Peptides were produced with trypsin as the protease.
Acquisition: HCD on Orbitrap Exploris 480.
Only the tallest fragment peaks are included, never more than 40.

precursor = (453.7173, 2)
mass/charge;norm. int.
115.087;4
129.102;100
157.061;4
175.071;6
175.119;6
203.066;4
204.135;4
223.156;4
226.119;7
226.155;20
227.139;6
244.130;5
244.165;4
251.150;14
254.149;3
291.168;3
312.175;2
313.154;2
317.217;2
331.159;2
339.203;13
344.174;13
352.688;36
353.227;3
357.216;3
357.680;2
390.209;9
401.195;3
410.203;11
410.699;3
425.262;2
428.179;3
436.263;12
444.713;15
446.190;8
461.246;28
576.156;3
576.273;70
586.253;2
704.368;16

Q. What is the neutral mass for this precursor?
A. 905.420 Da, which is the difference m/z − 1.00728 multiplied by 2.

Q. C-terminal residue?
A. R, that is, arginine.

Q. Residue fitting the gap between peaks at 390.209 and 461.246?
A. A gap of 71.037 fits alanine (A), residue mass 71.037.

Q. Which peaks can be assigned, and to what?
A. 175.119 -> y1 | 390.209 -> y3 | 461.246 -> y4 | 576.273 -> y5 | 704.368 -> y6 | 352.688 -> y6++ | 410.203 -> y7++ | 203.066 -> b2 | 331.159 -> b3 | 446.190 -> b4 | 344.174 -> y6-NH3++ | 401.195 -> y7-H2O++ | 313.154 -> b3-H2O | 428.179 -> b4-H2O | 175.071 -> a2 | 444.713 -> p-H2O++ | 244.130 -> int(DK)

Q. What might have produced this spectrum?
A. SDKDASQR
Confidence: confident, 99%
Not ruled out: none found